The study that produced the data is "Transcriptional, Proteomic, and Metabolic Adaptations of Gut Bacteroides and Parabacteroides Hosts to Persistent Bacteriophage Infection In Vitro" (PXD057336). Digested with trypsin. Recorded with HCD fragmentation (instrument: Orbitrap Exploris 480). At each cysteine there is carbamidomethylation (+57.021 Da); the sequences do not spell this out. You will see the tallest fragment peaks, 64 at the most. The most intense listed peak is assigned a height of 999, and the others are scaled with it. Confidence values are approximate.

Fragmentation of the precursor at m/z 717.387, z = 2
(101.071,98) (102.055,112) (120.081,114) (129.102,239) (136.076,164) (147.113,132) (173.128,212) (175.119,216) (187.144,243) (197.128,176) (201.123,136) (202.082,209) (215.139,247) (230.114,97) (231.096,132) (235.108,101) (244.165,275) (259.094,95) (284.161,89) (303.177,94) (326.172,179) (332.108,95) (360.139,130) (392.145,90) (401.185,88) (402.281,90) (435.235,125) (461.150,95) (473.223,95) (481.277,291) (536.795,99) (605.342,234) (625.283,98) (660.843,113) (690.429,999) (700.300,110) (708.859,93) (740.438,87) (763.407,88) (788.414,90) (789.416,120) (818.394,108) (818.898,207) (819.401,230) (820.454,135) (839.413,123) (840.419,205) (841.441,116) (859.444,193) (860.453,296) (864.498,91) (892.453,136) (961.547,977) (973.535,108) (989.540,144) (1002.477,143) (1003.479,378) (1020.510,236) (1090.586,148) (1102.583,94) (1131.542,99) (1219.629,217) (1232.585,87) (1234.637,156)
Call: ITEEPFSIDVKR (0.99)
Mods: none; Elemental formula: C64H104N16O21; Cleavages seen: 7 of 11; Measured neutral mass: 1432.759 Da; Order taken from the database: F6-D9, V10-K11
Fragment assignments:
m/z 102.055: E immonium
m/z 120.081: F immonium
m/z 175.119: y1
m/z 187.144: a2
m/z 197.128: b2-H2O
m/z 215.139: b2
m/z 326.172: b3-H2O
m/z 360.139: internal-TEE
m/z 402.281: y3
m/z 473.223: b4
m/z 481.277: y8²⁺
m/z 536.795: y9-H2O²⁺
m/z 660.843: y11²⁺
m/z 864.498: y7
m/z 961.547: y8
m/z 1090.586: y9
m/z 1219.629: y10
Likely co-fragmented peptide: TVTIQEQSLPYR/2 at m/z 717.89, with b2 201.123, y3 435.235, y6 763.407, y7 892.453, y8 1020.510, y10 1234.637